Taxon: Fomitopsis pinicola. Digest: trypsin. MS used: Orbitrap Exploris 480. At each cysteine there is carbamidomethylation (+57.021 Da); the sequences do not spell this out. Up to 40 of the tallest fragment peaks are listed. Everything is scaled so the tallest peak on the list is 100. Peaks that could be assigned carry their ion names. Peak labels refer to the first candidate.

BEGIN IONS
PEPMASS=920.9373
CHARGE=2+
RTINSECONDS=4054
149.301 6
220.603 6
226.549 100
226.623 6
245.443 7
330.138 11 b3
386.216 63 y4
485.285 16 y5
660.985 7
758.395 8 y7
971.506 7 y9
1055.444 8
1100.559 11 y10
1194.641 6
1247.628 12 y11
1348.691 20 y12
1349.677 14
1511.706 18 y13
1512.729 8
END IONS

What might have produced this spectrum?
NSQYTFENVCIVPGGR
Confidence: 99%